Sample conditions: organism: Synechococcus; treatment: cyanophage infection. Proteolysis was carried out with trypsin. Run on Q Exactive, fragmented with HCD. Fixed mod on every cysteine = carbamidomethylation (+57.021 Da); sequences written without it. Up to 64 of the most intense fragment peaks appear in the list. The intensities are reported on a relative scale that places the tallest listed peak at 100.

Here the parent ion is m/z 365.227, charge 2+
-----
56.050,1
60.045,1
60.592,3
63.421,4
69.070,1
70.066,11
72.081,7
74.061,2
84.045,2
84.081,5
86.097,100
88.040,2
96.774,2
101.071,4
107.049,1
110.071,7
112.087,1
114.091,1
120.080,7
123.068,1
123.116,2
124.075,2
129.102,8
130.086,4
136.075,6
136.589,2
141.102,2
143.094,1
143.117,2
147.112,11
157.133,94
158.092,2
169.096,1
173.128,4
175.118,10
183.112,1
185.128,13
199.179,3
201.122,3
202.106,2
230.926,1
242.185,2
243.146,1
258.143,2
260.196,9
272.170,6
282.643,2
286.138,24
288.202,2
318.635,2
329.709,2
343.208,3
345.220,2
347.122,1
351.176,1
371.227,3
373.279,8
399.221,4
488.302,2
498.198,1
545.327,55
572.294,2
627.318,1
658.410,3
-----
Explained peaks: y1+ +K at 147.112, y2+ +L at 260.196, y3+ +L at 373.279, y4+ +D at 488.302, y5+ +G at 545.327, y6+ +I at 658.410, y6++ at 329.709, b2+ +AI at 185.128, y1-H2O+ at 129.102, y1-NH3+ at 130.086, y2-H2O+ at 242.185, a2+ at 157.133, internal IGD at 286.138, internal IGDL at 399.221, imm K-NH3 at 84.081, imm L/I at 86.097, imm D at 88.040
Proposed peptides: {"AIGDLLK": "near certain"}
Share of listed intensity explained: 72%